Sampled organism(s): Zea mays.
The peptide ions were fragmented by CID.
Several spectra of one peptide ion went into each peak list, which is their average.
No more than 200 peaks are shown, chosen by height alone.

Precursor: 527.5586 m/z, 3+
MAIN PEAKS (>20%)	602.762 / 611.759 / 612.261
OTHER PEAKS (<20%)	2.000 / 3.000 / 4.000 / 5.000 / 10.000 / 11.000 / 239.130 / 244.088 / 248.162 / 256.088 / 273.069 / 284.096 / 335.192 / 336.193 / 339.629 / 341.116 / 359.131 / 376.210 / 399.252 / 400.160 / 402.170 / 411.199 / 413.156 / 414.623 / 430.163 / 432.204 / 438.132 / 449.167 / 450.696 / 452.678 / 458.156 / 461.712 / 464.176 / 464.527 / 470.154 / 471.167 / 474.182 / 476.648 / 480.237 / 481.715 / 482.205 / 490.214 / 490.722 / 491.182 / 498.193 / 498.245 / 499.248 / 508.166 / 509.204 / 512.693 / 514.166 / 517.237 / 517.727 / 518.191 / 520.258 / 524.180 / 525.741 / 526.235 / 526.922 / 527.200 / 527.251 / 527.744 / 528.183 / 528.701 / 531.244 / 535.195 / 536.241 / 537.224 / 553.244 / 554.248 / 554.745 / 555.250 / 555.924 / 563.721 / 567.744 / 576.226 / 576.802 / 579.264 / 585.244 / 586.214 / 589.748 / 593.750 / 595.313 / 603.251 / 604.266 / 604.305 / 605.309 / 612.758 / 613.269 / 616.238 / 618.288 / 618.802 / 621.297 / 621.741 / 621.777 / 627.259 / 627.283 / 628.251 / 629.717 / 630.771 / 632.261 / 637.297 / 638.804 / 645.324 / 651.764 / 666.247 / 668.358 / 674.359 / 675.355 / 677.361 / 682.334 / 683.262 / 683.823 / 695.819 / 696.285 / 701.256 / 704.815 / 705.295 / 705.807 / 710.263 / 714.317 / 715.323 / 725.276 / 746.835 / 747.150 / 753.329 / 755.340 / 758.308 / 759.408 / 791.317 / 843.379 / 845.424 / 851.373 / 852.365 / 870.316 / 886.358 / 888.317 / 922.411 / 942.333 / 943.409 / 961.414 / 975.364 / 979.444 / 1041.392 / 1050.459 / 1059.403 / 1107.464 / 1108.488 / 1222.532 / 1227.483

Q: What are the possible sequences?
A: GDWN[+0.9840]GAGAHTN[+0.9840]YSTK
Match confidence: 0.99
Also possible: -

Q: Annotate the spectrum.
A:
244.088 → internal N[+0.9840]GA
248.162 → y2
335.192 → y3
341.116 → b3-H2O
359.131 → b3
430.163 → internal WN[+0.9840]GA
461.712 → y8^2
480.237 → y4-H2O
481.715 → y9-NH3^2
490.214 → y9^2
490.722 → y9^2 isotope
498.245 → y4
499.248 → y4 isotope
514.166 → b5-NH3
517.237 → y10-NH3^2
525.741 → y10^2
526.235 → y10^2 isotope
554.248 → y11^2
554.745 → y11^2 isotope
555.250 → y11^2 2nd isotope
602.762 → y12-H2O^2
603.251 → y12-NH3^2
611.759 → y12^2
612.261 → y12^2 isotope
612.758 → y12^2 2nd isotope
695.819 → y13-H2O^2
696.285 → y13-NH3^2
704.815 → y13^2
714.317 → y6
715.323 → y6 isotope
753.329 → y14-H2O^2
851.373 → y7
852.365 → y7 isotope
922.411 → y8
961.414 → y9-H2O
979.444 → y9
1050.459 → y10
1107.464 → y11
1222.532 → y12

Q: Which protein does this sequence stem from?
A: Glutamine synthetase root isozyme 2 (GLN2, P38560), residues 240 to 254; it is shared, with other genes numbering 2.

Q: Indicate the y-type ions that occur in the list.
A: y2, y3, y4, y6, y7, y8, y9, y10, y11, y12 and y13.